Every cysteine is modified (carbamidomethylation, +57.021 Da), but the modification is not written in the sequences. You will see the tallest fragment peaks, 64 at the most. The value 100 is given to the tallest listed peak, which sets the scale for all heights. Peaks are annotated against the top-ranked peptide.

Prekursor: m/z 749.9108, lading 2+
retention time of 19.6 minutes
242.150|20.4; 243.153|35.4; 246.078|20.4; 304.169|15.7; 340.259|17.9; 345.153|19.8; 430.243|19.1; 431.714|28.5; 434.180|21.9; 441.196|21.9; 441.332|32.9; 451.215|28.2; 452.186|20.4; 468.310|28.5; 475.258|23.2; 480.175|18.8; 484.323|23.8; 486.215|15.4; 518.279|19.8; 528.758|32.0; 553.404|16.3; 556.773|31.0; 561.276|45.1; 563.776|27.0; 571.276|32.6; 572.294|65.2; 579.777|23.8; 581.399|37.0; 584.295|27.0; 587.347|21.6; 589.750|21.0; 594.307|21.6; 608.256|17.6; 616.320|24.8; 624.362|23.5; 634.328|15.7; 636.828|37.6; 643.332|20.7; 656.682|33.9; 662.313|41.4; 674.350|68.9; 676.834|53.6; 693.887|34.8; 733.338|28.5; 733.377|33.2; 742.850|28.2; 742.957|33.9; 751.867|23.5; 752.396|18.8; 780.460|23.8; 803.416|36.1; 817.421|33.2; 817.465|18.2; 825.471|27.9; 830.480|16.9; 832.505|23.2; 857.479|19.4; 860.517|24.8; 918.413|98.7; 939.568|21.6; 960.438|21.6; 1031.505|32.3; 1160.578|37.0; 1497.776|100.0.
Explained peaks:
y5 561.276
y6 674.350
y7 803.416
y8 918.413
y9 1031.505
y11++ 636.828
b3 340.259
b4 468.310
b5 581.399
b7 825.471
y10-H2O++ 571.276
a5 553.404
int(QIDE) 486.215
Proposed sequence: LLIQIDELSNGQR
Match confidence: firm, 99%
Molecular formula: C64H111N19O22
Cleavages seen: 7 of 12
Neutral mass: 1497.807 Da
Stretches of unproven order: S9-R13

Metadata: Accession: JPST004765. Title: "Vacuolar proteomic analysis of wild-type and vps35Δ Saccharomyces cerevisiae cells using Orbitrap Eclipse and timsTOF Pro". Source organism: Saccharomyces cerevisiae. Experimental condition: strain: BY4741; material: isolated vacuoles; genotype: wild type; time: stationary phase. Cleaved with trypsin.